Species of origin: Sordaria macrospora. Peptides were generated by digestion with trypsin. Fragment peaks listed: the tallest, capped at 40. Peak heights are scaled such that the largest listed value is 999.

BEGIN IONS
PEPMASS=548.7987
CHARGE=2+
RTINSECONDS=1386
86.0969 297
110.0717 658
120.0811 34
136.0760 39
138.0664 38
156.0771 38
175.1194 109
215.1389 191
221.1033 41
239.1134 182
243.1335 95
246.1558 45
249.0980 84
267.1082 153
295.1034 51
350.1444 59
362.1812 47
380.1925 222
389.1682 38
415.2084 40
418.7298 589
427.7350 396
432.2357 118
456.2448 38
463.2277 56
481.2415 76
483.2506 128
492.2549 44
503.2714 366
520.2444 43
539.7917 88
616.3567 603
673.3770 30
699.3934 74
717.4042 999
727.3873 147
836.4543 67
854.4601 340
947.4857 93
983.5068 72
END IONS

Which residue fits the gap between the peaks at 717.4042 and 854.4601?
Here the gap is 137.0559, a match for histidine (H) with its residue mass of 137.0589.

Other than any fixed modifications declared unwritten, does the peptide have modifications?
None to report.

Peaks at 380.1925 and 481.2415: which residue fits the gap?
Measured gap 101.0490 versus residue mass 101.0477: a match to threonine (T).

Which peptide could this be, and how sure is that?
IEHTIAWAR
Probability: 99%

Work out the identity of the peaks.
{"y6": 717.4042, "immonium H": 110.0717, "y5": 616.3567, "y7-H2O++": 418.7298, "y7++": 427.7350, "y4": 503.2714, "y7": 854.4601, "immonium L/I": 86.0969, "b3": 380.1925, "a2": 215.1389, "int. HT": 239.1134, "int. EH": 267.1082, "y8-H2O++": 483.2506, "y3": 432.2357, "y1": 175.1194, "b2": 243.1335, "precursor-H2O++": 539.7917, "int. EH-H2O": 249.0980, "b4": 481.2415, "y6-H2O": 699.3934, "y8": 983.5068, "y7-H2O": 836.4543, "b4-H2O": 463.2277, "b3-H2O": 362.1812, "y2": 246.1558, "y8++": 492.2549, "int. HT-H2O": 221.1033, "y3-NH3": 415.2084}

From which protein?
Ubiquitin-activating enzyme E1 1 (SMACR_01774, A0A8S9A3E3), residues 618 to 626.

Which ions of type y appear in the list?
y1, y2, y3, y4, y5, y6, y7 and y8.

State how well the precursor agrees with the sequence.
The calculated m/z is 548.7985, so the error is +0.3 ppm.

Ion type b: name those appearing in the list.
b2, b3 and b4.